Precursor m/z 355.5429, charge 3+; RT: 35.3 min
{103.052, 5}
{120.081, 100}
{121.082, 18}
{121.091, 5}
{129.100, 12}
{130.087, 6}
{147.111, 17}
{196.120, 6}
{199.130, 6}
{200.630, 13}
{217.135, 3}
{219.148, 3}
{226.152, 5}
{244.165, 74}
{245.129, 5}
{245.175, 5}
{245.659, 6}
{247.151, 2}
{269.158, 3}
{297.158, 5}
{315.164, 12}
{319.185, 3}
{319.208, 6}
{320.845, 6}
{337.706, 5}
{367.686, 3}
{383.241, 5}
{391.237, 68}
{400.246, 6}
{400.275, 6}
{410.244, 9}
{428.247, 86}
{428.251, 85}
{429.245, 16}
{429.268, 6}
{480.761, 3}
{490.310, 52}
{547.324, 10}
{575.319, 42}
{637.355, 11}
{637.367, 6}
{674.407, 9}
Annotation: 120.081 immonium F, 129.100 y1-H2O, 130.087 y1-NH3, 147.111 y1, 196.120 y3++, 217.135 int(FP-CO), 226.152 y2-H2O, 244.165 y2, 245.129 int(FP), 245.659 y4++, 297.158 b3-H2O, 315.164 b3, 319.185 y5++, 337.706 b6++, 391.237 y3, 410.244 b4-H2O, 428.251 b4, 490.310 y4, 547.324 a5, 575.319 b5, 637.367 y5, 674.407 b6
Rank 1: KGEIFVFPK
Conf.: secure
Theoretical neutral mass: 1063.6066 Da | Precursor mass error: +0.2 ppm | Explained intensity: 72% | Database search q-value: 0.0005 | Neutral mass: 1063.607 Da | Order not shown by the fragments: K1-E3

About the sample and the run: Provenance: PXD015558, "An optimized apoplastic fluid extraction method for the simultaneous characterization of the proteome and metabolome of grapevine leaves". Sample origin: Vitis vinifera. Sample conditions: material: leaf apoplastic fluid; extract: apoplastic proteins, methanol/ammonium acetate precipitated, in-gel trypsin digest. Digestion was done with trypsin. For these measurements the instrument was TripleTOF 6600.